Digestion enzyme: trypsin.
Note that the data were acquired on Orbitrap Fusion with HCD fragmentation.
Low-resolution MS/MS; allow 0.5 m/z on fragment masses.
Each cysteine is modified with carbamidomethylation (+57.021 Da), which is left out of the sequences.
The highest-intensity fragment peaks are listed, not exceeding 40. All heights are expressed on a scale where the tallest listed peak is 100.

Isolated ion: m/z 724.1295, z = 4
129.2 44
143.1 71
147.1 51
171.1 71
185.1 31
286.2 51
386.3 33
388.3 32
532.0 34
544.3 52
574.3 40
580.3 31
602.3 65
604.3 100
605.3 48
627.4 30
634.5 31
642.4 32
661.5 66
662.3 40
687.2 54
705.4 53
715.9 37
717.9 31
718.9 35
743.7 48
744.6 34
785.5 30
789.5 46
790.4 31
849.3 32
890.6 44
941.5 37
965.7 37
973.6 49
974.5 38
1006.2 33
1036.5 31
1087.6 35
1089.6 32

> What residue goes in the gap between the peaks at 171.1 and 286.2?
Subtraction gives 115.1, which matches the residue mass of aspartate (D) (115.0).

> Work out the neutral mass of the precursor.
2892.489 Da; that is (m/z − 1.00728) times 4.

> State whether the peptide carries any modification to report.
Negative.

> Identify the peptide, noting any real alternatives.
VADPIERPSPPVNLTSSDQTQSSVQLK (prob. 0.99)

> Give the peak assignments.
143.1 → a2
171.1 → b2
661.5 → y6
687.2 → b13^2
147.1 → y1
286.2 → b3
743.7 → b14^2
789.5 → y7
129.2 → y1-H2O
890.6 → y8
574.3 → y5
532.0 → b10^2
388.3 → y3
580.3 → b11^2